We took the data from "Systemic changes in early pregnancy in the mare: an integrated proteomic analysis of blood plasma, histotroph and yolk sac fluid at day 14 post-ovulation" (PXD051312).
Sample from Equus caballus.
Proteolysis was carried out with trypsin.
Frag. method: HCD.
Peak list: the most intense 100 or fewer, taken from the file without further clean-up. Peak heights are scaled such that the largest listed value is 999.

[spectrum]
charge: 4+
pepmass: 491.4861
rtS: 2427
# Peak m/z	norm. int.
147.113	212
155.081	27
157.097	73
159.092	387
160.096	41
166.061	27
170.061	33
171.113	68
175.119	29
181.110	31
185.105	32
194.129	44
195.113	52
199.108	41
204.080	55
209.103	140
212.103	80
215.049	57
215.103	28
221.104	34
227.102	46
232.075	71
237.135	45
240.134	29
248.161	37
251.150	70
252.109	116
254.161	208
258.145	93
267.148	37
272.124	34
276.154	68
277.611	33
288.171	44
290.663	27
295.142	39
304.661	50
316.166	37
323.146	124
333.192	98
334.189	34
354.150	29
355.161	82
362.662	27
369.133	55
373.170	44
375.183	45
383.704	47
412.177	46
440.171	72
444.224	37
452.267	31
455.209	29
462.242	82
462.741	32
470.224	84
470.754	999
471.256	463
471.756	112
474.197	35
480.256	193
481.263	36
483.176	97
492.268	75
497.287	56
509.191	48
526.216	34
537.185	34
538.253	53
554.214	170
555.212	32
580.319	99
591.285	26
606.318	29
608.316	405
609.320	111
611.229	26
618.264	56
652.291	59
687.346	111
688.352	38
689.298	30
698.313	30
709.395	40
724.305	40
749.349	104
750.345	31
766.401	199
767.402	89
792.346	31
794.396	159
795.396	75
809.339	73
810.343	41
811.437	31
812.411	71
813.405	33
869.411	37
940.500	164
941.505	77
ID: AC(+57.02)AHNPTGVDPRPEQWK
How sure: 99%
Modifications: carbamidomethylation on C2 | Formula: C84H127N27O26S | Matched intensity: 62% | Organism: Equus caballus | Observed mass: 1961.915 Da | Termini: one end was not made by the enzyme
Annotation:
147.113  y1
159.092  immonium W
160.096  immonium W iso1
204.080  a2
232.075  b2
240.134  TGV-H2O internal
258.145  TGV internal
272.124  GVD internal
277.611  b5++
316.166  y2-NH3
323.146  AHN internal
333.192  y2
355.161  PEQ internal
369.133  C(+57.02)AH internal
373.170  TGVD internal
412.177  a4
440.171  b4
444.224  y3-NH3
462.242  y7-NH3++
462.741  y7-NH3++ iso1
470.224  PTGVD internal
470.754  y7++
471.256  y7++ iso1
471.756  y7++ iso2
480.256  PRPE internal
481.263  PRPE internal iso1
483.176  C(+57.02)AHN internal
526.216  a5
537.185  b5-NH3
554.214  b5
555.212  b5 iso1
606.318  y10++
608.316  PRPEQ internal
609.320  PRPEQ internal iso1
687.346  y5
688.352  y5 iso1
794.396  PRPEQW internal
795.396  PRPEQW internal iso1
809.339  b8
810.343  b8 iso1
940.500  y7
941.505  y7 iso1